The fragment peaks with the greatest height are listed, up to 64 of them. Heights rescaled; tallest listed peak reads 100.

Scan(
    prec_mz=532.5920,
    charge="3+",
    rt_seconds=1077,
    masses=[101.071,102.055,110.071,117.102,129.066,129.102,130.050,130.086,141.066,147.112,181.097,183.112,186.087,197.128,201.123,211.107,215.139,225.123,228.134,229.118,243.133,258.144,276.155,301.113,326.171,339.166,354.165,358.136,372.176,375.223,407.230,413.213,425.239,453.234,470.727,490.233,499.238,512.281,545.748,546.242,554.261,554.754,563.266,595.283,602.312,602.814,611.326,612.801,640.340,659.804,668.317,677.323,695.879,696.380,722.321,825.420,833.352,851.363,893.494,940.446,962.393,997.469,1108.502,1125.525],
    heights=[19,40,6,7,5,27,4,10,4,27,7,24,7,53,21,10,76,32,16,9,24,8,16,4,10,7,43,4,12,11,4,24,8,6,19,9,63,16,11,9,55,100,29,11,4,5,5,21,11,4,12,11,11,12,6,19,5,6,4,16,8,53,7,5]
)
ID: ELEVQGN[Deamidated]GQQHVEK
Chance of being right: 99%
PTMs: deamidation on N7; Elemental formula: C66H106N20O26; Monoisotopic mass: 1594.7587 Da; Precursor mass error: -2.8 ppm; Intensity explained: 79%; Bonds covered: 11 of 13; Protein match: Plexin-A2 (PLXNA2, O75051); Species: Homo sapiens; Precursor neutral mass: 1594.754 Da; Order not shown by the fragments: E1-L2, G8-Q9
Interpreted peaks: 101.07 imm. Q; 102.06 a_1; 110.07 imm. H; 129.10 y_1-H2O; 130.09 y_1-NH3; 147.11 y_1; 186.09 int. QG; 201.12 int. EV-CO; 211.11 int. EV-H2O; 215.14 a_2; 225.12 b_2-H2O; 228.13 int. VQ; 229.12 int. EV; 243.13 b_2; 258.14 y_2-H2O; 276.16 y_2; 301.11 int. QGN[Deamidated]; 354.17 b_3-H2O; 358.14 int. QGN[Deamidated]G; 372.18 b_3; 375.22 y_3; 413.21 y_7^2; 453.23 b_4-H2O; 470.73 y_8^2; 490.23 y_9-H2O^2; 499.24 y_9^2; 512.28 y_4; 554.26 y_10-H2O^2; 554.75 y_10-NH3^2; 563.27 y_10^2; 612.80 y_11^2; 640.34 y_5; 668.32 y_12-H2O^2; 677.32 y_12^2; 825.42 y_7; 940.45 y_8; 997.47 y_9; 1108.50 y_10-NH3; 1125.53 y_10

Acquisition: The sample was obtained from Homo sapiens. Sample details: clinical group: histologically normal; time: fetal; material: brain; extract: SDS-PAGE gel protein fractionation; method: gel fractionation, LTQ Orbitrap Velos; fraction: 04. The protein sample was treated with trypsin for digestion. The data were collected using HCD fragmentation.